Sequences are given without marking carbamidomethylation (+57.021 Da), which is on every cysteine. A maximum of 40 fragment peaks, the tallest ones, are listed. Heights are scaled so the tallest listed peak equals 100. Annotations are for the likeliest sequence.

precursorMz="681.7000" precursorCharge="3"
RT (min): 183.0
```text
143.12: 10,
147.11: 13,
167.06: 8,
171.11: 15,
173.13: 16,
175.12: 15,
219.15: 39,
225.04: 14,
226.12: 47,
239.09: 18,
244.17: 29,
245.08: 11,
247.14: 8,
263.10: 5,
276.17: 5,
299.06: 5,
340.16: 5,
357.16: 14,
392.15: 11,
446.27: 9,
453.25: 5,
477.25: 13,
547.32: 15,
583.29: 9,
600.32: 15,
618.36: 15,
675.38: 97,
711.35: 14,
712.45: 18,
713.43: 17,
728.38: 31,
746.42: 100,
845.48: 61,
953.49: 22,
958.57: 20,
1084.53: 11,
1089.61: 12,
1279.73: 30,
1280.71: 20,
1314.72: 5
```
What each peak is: 175.12 (y1), 446.27 (y4), 547.32 (y5), 618.36 (y6), 675.38 (y7), 746.42 (y8), 845.48 (y9), 958.57 (y10), 1089.61 (y11), 1314.72 (y13), 171.11 (b2), 600.32 (b6), 728.38 (b7), 953.49 (b9), 1084.53 (b10), 583.29 (b6-NH3), 711.35 (b7-NH3), 143.12 (a2), 226.12 (int QP), 357.16 (int PQM), 453.25 (int NIQP)
ID: VAMANIQPQMLVAGATSIAR with an M+1 precursor
Estimated confidence: 0.90
Monoisotopic mass: 2041.0813 Da
Explained intensity: 66%
Bond coverage: 12 of 19
Source protein: Vinculin (VCL, P18206)
Observed mass: 2042.078 Da (M+1 peak)
Order not fixed by the main ion series: V1-A2, M3-I6, P8-Q9, S17-A19

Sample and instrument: Organism: Homo sapiens. Cleaved with trypsin. Fragmentation was done with HCD.